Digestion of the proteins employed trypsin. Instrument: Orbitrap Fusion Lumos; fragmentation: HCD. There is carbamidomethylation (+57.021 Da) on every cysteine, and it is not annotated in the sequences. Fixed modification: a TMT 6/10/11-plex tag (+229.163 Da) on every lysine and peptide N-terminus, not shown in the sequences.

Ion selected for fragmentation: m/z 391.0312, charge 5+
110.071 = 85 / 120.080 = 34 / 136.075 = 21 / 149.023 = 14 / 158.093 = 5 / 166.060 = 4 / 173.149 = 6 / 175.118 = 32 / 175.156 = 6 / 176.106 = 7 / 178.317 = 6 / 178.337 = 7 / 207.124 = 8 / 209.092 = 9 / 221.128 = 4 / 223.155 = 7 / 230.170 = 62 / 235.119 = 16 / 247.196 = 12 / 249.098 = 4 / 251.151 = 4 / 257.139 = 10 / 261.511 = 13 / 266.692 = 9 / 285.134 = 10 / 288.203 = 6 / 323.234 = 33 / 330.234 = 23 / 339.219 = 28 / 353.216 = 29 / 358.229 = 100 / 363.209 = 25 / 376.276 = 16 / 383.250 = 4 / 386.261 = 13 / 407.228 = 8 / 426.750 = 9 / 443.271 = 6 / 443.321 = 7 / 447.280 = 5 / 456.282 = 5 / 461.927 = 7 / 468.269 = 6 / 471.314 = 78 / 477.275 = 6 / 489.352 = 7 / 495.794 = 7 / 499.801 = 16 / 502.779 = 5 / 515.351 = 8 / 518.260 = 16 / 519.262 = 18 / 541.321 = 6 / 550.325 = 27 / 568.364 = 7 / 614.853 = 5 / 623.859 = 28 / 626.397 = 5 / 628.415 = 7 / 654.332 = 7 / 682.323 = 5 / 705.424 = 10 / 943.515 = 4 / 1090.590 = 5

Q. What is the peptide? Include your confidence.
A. QLPHFTSEHIKR, secure, 99%

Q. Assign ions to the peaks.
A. 175.118 (y1), 266.692 (y2 2+), 323.234 (y3 2+), 261.511 (y4 3+), 456.282 (y5 2+), 499.801 (y6 2+), 550.325 (y7 2+), 623.859 (y8 2+), 461.927 (y9 3+), 358.229 (b1), 471.314 (b2), 568.364 (b3), 705.424 (b4), 353.216 (b4 2+), 426.750 (b5 2+), 477.275 (b6 2+), 158.093 (y1-NH3), 515.351 (y2-NH3), 383.250 (y4-NH3 2+), 447.280 (y5-H2O 2+), 541.321 (y7-H2O 2+), 614.853 (y8-H2O 2+), 468.269 (b6-H2O 2+), 330.234 (a1), 443.321 (a2), 207.124 (int. PH-CO), 223.155 (int. HI-CO), 235.119 (int. PH), 251.151 (int. HI), 257.139 (int. HF-CO), 285.134 (int. HF), 110.071 (immonium H), 120.080 (immonium F), 230.170 (whole tag)

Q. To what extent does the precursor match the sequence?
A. Compared with the calculated m/z (391.0314), the error amounts to -0.5 ppm.

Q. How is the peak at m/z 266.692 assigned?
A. The ion y2 2+ gives the peak at m/z 266.692; it corresponds to the last 2 residues (KR), charge 2+.